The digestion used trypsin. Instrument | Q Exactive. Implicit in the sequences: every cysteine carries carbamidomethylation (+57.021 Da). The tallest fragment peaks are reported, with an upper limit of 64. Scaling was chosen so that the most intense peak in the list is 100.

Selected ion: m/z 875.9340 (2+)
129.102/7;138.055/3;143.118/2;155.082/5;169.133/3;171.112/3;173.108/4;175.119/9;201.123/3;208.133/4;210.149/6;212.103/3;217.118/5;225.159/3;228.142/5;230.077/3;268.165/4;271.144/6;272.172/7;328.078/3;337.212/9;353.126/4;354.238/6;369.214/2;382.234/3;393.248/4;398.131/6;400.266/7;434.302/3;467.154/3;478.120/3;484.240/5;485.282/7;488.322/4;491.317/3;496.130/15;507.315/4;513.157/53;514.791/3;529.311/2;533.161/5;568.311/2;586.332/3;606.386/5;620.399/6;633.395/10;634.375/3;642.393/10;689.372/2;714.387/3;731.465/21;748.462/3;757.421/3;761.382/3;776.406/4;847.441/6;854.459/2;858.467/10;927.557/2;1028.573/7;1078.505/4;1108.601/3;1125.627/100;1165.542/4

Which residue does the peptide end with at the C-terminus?
R, arginine.

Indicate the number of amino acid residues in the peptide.
It has 16 residues.

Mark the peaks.
y1 = 175.119, y2 = 272.172, y3 = 400.266, y4 = 529.311, y5 = 642.393, y6 = 757.421, y7 = 858.467, y9 = 1028.573, y9^2 = 514.791, y10 = 1125.627, b4 = 398.131, b5 = 513.157, y10-NH3 = 1108.601, b5-NH3 = 496.130, internal-GL-CO = 143.118, internal-PG = 155.082, internal-GL = 171.112, internal-DN = 230.077, internal-LPG = 268.165, internal-PGLT = 369.214, internal-PGLTD = 484.240

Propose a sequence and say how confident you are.
- [Gln->pyro-Glu]-QGDNDLPGLTDIEKPR: 99%

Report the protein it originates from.
40S ribosomal protein S6 (LOC112284217, A9TT29, Physcomitrium patens), residues 118 to 133; the same sequence is also encoded elsewhere (other genes: 6).

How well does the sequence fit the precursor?
The calculated m/z is 875.9339, so the error is +0.1 ppm.

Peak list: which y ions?
y1, y2, y3, y4, y5, y6, y7, y9 and y10.

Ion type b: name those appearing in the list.
b4 and b5.